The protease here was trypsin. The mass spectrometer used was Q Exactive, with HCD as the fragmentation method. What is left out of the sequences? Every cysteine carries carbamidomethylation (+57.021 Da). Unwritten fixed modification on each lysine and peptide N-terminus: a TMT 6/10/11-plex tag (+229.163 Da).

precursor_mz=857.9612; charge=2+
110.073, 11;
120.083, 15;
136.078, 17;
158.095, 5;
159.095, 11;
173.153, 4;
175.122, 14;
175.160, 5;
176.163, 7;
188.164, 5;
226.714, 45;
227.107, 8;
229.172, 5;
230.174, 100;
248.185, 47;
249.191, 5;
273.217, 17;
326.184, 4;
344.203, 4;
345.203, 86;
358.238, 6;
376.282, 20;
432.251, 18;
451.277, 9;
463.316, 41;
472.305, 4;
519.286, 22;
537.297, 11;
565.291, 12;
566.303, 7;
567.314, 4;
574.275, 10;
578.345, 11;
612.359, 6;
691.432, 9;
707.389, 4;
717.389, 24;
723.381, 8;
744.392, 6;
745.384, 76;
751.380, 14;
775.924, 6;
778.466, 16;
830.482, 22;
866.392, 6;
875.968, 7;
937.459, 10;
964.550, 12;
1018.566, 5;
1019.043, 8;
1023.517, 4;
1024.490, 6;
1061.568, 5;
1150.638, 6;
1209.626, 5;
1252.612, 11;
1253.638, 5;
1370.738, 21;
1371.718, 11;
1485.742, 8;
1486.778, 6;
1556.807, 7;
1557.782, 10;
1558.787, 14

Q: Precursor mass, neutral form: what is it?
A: 1713.908 Da; that is (m/z − 1.00728) times 2.

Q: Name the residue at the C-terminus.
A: Lysine (K)

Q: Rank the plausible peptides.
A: N[+0.9840]GYWWSLDSK [very high, 99%]

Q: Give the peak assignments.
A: 376.282 -> y1 | 463.316 -> y2 | 578.345 -> y3 | 691.432 -> y4 | 778.466 -> y5 | 964.550 -> y6 | 1150.638 -> y7 | 1370.738 -> y9 | 345.203 -> b1 | 565.291 -> b3 | 751.380 -> b4 | 937.459 -> b5 | 1024.490 -> b6 | 1252.612 -> b8 | 567.314 -> y7-NH3^2 | 537.297 -> a3 | 723.381 -> a4 | 136.078 -> immonium Y | 159.095 -> immonium W | 230.174 -> cleaved tag | 566.303 -> b3 M+1

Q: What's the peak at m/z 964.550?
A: The peak at m/z 964.550 is the ion y6, which here means the last 6 residues (WSLDSK), charge 1+.

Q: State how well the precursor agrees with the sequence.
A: The theoretical value, m/z 857.9457, yields a relative error of +18.1 ppm.

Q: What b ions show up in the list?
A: b1, b3, b4, b5, b6 and b8.

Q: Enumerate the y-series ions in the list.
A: y1, y2, y3, y4, y5, y6, y7 and y9.